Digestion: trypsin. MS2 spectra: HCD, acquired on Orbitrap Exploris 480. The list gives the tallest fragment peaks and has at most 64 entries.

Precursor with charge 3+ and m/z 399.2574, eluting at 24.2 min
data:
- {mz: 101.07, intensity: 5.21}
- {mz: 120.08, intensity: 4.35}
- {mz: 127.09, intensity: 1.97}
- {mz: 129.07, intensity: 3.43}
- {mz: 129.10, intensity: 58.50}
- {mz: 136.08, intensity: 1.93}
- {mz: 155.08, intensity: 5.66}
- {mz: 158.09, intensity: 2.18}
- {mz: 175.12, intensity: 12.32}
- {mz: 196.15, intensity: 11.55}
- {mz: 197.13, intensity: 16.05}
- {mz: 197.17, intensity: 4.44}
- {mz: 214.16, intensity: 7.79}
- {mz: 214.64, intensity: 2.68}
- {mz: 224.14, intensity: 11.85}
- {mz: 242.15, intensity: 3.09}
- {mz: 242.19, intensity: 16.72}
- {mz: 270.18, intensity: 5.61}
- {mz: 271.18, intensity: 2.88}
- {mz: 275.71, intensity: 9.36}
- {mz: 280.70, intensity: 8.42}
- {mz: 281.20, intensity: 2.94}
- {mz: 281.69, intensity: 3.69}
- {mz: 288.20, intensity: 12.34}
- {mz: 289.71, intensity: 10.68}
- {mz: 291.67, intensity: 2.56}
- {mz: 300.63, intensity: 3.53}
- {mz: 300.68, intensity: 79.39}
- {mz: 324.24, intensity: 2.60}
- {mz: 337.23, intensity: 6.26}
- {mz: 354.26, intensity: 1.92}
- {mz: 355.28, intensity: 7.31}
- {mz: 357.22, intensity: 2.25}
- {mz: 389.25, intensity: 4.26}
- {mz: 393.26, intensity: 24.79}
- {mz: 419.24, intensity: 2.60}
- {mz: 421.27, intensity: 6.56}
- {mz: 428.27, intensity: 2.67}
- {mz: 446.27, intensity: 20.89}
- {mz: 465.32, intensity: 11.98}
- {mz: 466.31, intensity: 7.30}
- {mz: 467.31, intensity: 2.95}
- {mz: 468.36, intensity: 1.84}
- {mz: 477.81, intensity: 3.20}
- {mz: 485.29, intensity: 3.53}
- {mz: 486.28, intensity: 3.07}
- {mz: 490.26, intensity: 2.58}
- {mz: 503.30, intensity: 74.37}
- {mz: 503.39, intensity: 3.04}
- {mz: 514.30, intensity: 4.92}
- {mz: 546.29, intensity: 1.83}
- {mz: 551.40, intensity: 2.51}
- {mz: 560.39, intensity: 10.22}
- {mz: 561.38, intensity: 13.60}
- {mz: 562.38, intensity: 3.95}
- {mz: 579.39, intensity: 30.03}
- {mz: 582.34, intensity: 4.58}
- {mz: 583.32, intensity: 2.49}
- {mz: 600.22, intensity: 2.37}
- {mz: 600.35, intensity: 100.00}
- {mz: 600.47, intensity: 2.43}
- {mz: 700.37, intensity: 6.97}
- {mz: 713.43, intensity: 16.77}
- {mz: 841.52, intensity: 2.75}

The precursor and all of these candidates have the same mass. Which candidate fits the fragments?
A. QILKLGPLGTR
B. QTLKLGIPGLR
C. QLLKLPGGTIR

The answer is C, QLLKLPGGTIR. Count of matched b and y ions: 10 for A, 2 for B and 12 for C.

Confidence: high
Fragment assignments: a1 101.07, internal-PG-CO 127.09, internal-PG 155.08, y1-NH3 158.09, y1 175.12, a2 214.16, y4-H2O^2 214.64, b2-H2O 224.14, b2 242.15, internal-LK 242.19, y2 288.20, b5-H2O^2 289.71, y6-H2O^2 291.67, y6^2 300.68, b3-H2O 337.23, y7^2 357.22, y3 389.25, precursor-H2O^3 393.26, y8^2 421.27, y4 446.27, b4-H2O 465.32, b4-NH3 466.31, internal-LLKL 468.36, y9^2 477.81, y5-H2O 485.29, y5 503.30, b5-NH3 579.39, y6-H2O 582.34, y6-NH3 583.32, y6 600.35, y7 713.43